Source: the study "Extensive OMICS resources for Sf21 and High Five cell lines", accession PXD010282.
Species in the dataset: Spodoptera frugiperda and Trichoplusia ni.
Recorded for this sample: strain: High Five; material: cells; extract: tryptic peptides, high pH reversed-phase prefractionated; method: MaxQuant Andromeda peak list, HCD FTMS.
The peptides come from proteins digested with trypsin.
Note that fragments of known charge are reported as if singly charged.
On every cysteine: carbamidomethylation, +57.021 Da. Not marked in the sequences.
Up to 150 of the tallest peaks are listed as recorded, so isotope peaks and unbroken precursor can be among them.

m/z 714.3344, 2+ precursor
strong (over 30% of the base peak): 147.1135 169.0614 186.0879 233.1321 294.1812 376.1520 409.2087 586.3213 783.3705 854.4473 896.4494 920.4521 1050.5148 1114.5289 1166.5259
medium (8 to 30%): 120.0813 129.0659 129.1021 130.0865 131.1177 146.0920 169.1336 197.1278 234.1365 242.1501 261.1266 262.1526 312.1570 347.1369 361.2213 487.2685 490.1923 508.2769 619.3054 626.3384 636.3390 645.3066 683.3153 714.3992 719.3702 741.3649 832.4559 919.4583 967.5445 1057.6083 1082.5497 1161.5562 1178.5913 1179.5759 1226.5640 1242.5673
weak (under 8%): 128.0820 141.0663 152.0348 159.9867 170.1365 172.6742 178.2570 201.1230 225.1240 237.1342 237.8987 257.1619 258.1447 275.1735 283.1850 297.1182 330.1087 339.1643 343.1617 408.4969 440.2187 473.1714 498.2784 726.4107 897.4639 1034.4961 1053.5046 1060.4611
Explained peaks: 147.1135 y1 +K, 294.1812 y2 +F, 409.2087 y3 +D, 508.2769 y4 +V, 636.3390 y5 +Q, 783.3705 y6 +M(+15.99), 896.4494 y7 +L, 1114.5289 y8 +W(+31.99), 1242.5673 y9 +Q, 186.0879 b2 +GQ, 645.3066 b5 +QW(+31.99)L, 129.1021 y1-H2O, 130.0865 y1-NH3, 619.3054 y5-NH3, 719.3702 y6-CH4SO, 832.4559 y7-CH4SO, 440.2187 y7-NH3 2+, 1178.5913 y9-CH4SO, 169.0614 b2-NH3, 297.1182 b3-NH3, 343.1617 int QVD, 120.0813 imm(F)
Candidates, best first:
- GQQW(+31.99)LM(+15.99)QVDFK [highly likely]
PTMs: dioxidation on W4 and oxidation on M6
Formula: C63H94N16O20S
Calculated monoisotopic mass: 1426.6551 Da
Intensity explained: 42%
Cleavages seen: 9 of 10
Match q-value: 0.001
Precursor neutral mass: 1426.654 Da